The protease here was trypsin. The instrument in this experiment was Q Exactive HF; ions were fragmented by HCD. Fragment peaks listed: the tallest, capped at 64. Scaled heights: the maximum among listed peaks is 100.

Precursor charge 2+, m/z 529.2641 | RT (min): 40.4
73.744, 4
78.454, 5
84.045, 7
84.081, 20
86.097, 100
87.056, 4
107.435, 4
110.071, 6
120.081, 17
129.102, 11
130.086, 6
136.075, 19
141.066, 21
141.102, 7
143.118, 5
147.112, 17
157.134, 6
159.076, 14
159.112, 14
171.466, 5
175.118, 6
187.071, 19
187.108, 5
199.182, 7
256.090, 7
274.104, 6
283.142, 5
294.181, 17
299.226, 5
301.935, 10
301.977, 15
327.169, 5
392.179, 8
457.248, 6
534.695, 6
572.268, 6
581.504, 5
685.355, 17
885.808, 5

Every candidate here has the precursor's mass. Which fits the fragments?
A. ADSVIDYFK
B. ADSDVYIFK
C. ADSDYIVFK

Best fit: A
For the b and y ions, the match counts are 7 for A, 4 for B and 4 for C.

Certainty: firm
Fragment annotation:
84.08 → Imm-K-NH3
86.10 → Imm-L/I
120.08 → Imm-F
129.10 → y1-H2O
130.09 → y1-NH3
136.08 → Imm-Y
147.11 → y1
159.08 → a2
159.11 → internal SV-CO
187.07 → b2
187.11 → internal SV
256.09 → b3-H2O
274.10 → b3
294.18 → y2
392.18 → internal IDY
457.25 → y3
572.27 → y4
685.36 → y5